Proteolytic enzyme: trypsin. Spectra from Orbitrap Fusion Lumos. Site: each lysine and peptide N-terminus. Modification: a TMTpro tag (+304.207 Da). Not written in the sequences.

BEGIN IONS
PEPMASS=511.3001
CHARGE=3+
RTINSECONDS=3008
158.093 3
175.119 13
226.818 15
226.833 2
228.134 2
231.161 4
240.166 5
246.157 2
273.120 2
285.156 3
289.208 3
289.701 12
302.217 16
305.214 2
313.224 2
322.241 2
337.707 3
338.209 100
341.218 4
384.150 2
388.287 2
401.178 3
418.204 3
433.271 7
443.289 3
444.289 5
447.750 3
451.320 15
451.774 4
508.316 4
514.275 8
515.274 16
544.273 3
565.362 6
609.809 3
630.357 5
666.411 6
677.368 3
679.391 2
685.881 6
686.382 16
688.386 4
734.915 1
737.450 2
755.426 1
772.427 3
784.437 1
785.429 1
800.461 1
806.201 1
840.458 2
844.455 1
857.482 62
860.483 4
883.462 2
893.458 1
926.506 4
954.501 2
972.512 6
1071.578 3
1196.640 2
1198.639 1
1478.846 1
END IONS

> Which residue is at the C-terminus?
Arginine (R).

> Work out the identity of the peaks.
y1-17	158.093
y1	175.119
VQ internal	228.134
b1^2	231.161
y2-17	273.120
intact tag	305.214
b3^2	338.209
LVQ internal	341.218
y3-17	401.178
y3	418.204
b6^2	451.774
b7^2	508.316
y5	630.357
b10^2	679.391
b5-17	772.427
y7	800.461
y8-17	840.458
y8	857.482
y9-18	954.501
y9	972.512
y10	1071.578

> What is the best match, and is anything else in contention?
- RVN(+0.98)GGLLVQDR, probability 0.99

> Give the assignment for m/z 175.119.
Peak m/z 175.119 -> y1: the last residue (R), charge 1+.

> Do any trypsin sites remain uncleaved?
1 missed, following R1.

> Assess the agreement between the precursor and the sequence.
The m/z calculates to 511.3007, so the error is -1.2 ppm.

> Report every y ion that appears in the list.
y1, y3, y5, y7, y8, y9 and y10.